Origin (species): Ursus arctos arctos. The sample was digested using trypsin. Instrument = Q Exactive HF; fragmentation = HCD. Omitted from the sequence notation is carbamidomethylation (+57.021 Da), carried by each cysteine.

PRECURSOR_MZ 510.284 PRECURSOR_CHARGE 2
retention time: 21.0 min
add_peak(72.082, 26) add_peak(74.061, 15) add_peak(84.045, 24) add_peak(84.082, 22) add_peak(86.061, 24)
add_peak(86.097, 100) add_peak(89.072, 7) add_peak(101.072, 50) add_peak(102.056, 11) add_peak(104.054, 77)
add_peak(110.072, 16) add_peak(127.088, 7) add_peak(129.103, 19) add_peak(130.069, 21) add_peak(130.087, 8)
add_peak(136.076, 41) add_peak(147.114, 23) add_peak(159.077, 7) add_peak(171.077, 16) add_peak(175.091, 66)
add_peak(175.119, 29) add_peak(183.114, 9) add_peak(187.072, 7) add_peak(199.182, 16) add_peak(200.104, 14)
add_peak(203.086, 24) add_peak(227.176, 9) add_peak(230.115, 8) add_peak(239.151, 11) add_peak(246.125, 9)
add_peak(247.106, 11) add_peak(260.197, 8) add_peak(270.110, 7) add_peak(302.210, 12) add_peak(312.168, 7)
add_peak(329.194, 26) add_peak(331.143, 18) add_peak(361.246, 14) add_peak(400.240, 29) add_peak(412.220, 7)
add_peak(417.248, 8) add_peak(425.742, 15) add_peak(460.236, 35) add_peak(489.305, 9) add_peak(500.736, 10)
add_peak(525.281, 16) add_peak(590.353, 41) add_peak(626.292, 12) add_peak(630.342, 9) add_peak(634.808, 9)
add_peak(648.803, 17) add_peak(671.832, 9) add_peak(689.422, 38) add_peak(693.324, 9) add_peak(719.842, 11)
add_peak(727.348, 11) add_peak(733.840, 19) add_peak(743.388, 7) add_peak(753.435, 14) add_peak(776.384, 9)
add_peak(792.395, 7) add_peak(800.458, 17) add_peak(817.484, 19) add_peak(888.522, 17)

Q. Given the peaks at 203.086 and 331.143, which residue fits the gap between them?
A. A difference of 128.057 is observed; it matches glutamine (Q), residue mass 128.059.

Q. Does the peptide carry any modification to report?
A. No reportable modification.

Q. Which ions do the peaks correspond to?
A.
147.114: y1 +K
260.197: y2 +L
361.246: y3 +T
489.305: y4 +Q
590.353: y5 +T
689.422: y6 +V
817.484: y7 +Q
888.522: y8 +A
203.086: b2 +MA
331.143: b3 +Q
129.103: y1-H2O
130.087: y1-NH3
800.458: y7-NH3
400.240: y7-H2O++
175.091: a2
200.104: internal AQ
230.115: internal TQ
72.082: V immonium
74.061: T immonium
84.045: Q-NH3 immonium
84.082: K-NH3 immonium
86.097: L/I immonium
101.072: Q immonium
104.054: M immonium

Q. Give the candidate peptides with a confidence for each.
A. {"MAQVTQTLK": 0.99}

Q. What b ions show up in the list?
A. b2 and b3.

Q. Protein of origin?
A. Apolipoprotein B (APOB, A0A452SJS0, Ursus americanus), residues 267 to 275; it is shared, with other genes numbering 1.

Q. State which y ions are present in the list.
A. y1, y2, y3, y4, y5, y6, y7 and y8.